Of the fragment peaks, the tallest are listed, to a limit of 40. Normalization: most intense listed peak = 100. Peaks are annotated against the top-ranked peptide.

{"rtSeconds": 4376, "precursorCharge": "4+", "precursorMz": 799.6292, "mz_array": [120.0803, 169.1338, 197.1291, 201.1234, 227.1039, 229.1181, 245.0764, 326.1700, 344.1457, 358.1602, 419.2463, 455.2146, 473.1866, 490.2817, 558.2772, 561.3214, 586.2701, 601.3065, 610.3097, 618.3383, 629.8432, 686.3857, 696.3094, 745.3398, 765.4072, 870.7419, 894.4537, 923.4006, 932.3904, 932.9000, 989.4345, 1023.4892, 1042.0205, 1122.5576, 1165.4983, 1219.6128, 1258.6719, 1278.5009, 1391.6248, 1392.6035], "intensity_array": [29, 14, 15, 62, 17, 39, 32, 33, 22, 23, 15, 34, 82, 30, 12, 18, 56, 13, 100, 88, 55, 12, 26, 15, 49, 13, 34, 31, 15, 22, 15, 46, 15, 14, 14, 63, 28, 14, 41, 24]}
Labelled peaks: y3 +MLR = 419.2463; y4 +A = 490.2817; y5 +A = 561.3214; y6 +G = 618.3383; y7 +F = 765.4072; y8 +E = 894.4537; y9 +E = 1023.4892; y10 +V = 1122.5576; y11 +P = 1219.6128; y11++ = 610.3097; y23+++ = 870.7419; b2 +DI = 229.1181; b3 +D = 344.1457; b4 +E = 473.1866; b5 +L = 586.2701; b16++ = 932.3904; y6-NH3 = 601.3065; b16-H2O++ = 923.4006; a2 = 201.1234; a5 = 558.2772; internal PV-CO = 169.1338; internal PV = 197.1291; internal PE = 227.1039; internal DE = 245.0764; internal PVE = 326.1700; internal IDE = 358.1602; internal DELP = 455.2146; immonium F = 120.0803; b16++ M+1 = 932.9000
Rank 1: DIDELPEPSNMKDYSEIPVEEFGAAMLR (prob. 99%)
Molecular formula: C139H215N33O49S2 | Theoretical neutral mass: 3194.4788 Da | Intensity explained: 80% | Species: Schizosaccharomyces pombe

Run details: The origin of the sample is Schizosaccharomyces pombe. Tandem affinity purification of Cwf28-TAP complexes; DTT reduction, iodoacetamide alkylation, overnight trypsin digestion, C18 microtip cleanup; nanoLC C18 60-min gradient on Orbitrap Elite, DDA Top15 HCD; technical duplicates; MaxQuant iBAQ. Sample details: strain: h- cwf28-TAP::KanMX4; genotype: Cwf28 C-terminally TAP-tagged; material: tandem affinity purification eluate from cells; treatment: bait: Cwf28-TAP; medium: YE + 5S, 32 °C; extract: tandem affinity purification, tryptic digest. Proteins were cut into peptides with trypsin. These are HCD spectra acquired on LTQ Orbitrap Elite.